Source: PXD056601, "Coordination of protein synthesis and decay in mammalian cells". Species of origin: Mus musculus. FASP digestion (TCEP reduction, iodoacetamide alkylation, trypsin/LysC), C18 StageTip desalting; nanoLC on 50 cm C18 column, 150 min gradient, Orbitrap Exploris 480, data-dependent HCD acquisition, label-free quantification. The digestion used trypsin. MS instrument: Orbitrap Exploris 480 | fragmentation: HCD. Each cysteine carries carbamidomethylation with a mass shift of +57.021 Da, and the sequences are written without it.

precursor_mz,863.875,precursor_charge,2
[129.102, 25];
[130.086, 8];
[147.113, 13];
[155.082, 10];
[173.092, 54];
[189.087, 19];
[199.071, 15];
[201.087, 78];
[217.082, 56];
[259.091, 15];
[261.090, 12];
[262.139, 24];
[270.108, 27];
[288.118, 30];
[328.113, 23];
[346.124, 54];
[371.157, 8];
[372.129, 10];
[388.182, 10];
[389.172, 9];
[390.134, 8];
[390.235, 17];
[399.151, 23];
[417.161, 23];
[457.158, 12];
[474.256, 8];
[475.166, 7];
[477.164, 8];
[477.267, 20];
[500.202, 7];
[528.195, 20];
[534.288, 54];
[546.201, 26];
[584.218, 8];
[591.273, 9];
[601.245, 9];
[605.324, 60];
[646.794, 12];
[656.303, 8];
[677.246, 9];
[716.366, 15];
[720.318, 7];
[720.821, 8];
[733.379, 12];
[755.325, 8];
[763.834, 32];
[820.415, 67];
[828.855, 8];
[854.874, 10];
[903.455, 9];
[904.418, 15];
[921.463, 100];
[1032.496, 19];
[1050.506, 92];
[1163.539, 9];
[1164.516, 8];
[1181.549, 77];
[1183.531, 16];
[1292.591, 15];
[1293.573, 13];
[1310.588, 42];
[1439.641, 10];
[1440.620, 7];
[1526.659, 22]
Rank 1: AESEEMETSQAGSKDK [near certain, 99%]
Modified residues: none; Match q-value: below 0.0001; Protein's organism: Mus musculus
Ion assignments:
- 147.113: y1 +K
- 262.139: y2 +D
- 390.235: y3 +K
- 477.267: y4 +S
- 534.288: y5 +G
- 605.324: y6 +A
- 733.379: y7 +Q
- 820.415: y8 +S
- 921.463: y9 +T
- 1050.506: y10 +E
- 1181.549: y11 +M
- 591.273: y11++
- 1310.588: y12 +E
- 1439.641: y13 +E
- 720.318: y13++
- 1526.659: y14 +S
- 763.834: y14++
- 201.087: b2 +AE
- 288.118: b3 +S
- 417.161: b4 +E
- 546.201: b5 +E
- 677.246: b6 +M
- 129.102: y1-H2O
- 130.086: y1-NH3
- 903.455: y9-H2O
- 1032.496: y10-H2O
- 1163.539: y11-H2O
- 1164.516: y11-NH3
- 1293.573: y12-NH3
- 646.794: y12-H2O++
- 755.325: y14-NH3++
- 270.108: b3-H2O
- 399.151: b4-H2O
- 528.195: b5-H2O
- 173.092: a2
- 854.874: precursor-H2O++
- 189.087: internal TS
- 199.071: internal ES-H2O
- 217.082: internal ES
- 259.091: internal EE
- 261.090: internal EM
- 328.113: internal ESE-H2O
- 346.124: internal ESE
- 388.182: internal TSQA
- 390.134: internal EEM
- 475.166: internal ESEE
- 477.164: internal SEEM
- 720.821: y13++ iso1